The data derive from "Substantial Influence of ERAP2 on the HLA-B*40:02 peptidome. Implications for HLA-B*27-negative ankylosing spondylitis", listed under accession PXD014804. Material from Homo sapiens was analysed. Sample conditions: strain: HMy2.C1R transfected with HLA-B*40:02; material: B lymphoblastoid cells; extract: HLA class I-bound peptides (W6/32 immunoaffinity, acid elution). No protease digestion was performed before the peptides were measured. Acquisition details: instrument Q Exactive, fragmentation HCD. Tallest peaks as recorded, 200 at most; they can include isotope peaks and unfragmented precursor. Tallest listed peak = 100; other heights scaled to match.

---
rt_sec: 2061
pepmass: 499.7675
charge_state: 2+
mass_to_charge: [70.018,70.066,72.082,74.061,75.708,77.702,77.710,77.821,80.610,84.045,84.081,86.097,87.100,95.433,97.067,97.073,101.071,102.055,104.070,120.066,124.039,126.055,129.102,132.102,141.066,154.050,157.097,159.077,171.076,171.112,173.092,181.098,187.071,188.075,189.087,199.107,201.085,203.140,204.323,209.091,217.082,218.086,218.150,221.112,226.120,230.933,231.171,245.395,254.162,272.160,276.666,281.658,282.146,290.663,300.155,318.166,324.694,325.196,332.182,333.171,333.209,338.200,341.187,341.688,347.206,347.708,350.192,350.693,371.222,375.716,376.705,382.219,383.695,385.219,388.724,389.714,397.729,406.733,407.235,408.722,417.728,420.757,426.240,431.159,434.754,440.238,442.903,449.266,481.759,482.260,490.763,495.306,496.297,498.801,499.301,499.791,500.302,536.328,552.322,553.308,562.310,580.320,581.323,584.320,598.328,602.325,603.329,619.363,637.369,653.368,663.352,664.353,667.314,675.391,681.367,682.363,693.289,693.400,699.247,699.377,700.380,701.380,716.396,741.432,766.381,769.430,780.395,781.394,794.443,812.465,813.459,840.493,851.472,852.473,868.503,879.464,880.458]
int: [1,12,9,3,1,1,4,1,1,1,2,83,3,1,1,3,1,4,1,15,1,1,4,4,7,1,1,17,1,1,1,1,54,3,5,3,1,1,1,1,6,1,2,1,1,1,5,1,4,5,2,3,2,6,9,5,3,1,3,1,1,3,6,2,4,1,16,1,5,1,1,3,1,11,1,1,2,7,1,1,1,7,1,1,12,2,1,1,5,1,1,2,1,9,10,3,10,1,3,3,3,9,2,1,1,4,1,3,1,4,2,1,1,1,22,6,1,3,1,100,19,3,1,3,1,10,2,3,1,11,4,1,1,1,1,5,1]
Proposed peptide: GELPRQPTT, 99%
PTMs: none | Formula: C42H71N13O15 | Error: +1.2 ppm | Explained intensity: 67% | Cleavages seen: 7 of 8 | From protein: Histone deacetylase 5 (HDAC5, Q9UQL6) | Position in protein: 539-547 | Taxon: Homo sapiens
Marked peaks:
m/z 120.066: y1
m/z 221.112: y2
m/z 318.166: y3
m/z 602.325: y5
m/z 699.377: y6
m/z 350.192: y6++
m/z 812.465: y7
m/z 406.733: y7++
m/z 187.071: b2
m/z 300.155: b3
m/z 553.308: b5
m/z 681.367: b6
m/z 341.187: b6++
m/z 389.714: b7++
m/z 879.464: b8
m/z 440.238: b8++
m/z 102.055: y1-H2O
m/z 584.320: y5-H2O
m/z 794.443: y7-H2O
m/z 397.729: y7-H2O++
m/z 282.146: b3-H2O
m/z 663.352: b6-H2O
m/z 332.182: b6-H2O++
m/z 159.077: a2
m/z 272.160: a3
m/z 653.368: a6
m/z 851.472: a8
m/z 490.763: precursor-H2O++
m/z 171.112: PT-CO internal
m/z 181.098: PT-H2O internal
m/z 199.107: PT internal
m/z 226.120: QP internal
m/z 254.162: PR internal
m/z 382.219: PRQ internal
m/z 495.306: LPRQ internal
m/z 580.320: PRQPT internal
m/z 70.066: immonium P
m/z 74.061: immonium T
m/z 84.045: immonium E-H2O
m/z 86.097: immonium L/I
m/z 101.071: immonium Q
m/z 87.100: immonium L/I iso1
m/z 188.075: b2 iso1
m/z 341.688: b6++ iso1
m/z 350.693: y6++ iso1
m/z 407.235: y7++ iso1
m/z 581.323: PRQPT internal iso1
m/z 603.329: y5 iso1
m/z 664.353: b6-H2O iso1
m/z 700.380: y6 iso1
m/z 701.380: y6 iso2
m/z 852.473: a8 iso1